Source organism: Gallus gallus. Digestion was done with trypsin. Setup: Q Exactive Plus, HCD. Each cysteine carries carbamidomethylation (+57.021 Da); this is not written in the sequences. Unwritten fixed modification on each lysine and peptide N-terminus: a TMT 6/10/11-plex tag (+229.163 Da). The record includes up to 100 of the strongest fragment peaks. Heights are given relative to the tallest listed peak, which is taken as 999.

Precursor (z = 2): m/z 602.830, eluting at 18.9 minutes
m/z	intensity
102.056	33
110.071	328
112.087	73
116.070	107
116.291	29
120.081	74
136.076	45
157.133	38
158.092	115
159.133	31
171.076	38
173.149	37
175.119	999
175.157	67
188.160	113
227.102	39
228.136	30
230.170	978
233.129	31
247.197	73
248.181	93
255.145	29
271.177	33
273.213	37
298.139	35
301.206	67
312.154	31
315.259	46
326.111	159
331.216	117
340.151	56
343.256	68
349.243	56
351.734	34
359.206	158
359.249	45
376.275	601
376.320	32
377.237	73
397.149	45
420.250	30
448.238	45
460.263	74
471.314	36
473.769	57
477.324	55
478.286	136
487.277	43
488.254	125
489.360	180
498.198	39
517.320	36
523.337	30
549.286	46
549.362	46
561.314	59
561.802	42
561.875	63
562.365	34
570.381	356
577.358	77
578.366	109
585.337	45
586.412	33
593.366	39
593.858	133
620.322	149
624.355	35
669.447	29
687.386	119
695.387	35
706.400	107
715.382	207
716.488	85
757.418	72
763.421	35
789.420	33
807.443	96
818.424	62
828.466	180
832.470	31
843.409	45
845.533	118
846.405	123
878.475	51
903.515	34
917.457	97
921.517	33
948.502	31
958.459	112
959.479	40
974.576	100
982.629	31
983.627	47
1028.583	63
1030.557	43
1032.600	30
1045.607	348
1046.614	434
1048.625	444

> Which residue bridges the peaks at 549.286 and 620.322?
Spacing 71.036 -> alanine (A), residue mass 71.037.

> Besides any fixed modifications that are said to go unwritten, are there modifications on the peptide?
Yes, as follows: dioxidation on W1.

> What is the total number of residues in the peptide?
8 residues.

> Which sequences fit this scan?
  W[+31.9898]TAPEALR - 85%
  W[+31.9898]TAPEAIR - 5%
I/L variants: identical fragment masses.

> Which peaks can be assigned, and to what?
m/z 102.056: immonium E
m/z 112.087: immonium R-NH3
m/z 158.092: y1-NH3
m/z 175.119: y1
m/z 230.170: intact tag
m/z 271.177: y2-NH3
m/z 448.238: b1
m/z 549.286: b2
m/z 585.337: y5
m/z 620.322: b3
m/z 757.418: y7
m/z 917.457: b6

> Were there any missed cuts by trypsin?
No missed cleavages.

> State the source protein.
Tyrosine-protein kinase CSK (CSK, P41239), residues 352 to 359; it is shared, with other genes numbering 2.

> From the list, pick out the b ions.
b1, b2, b3 and b6.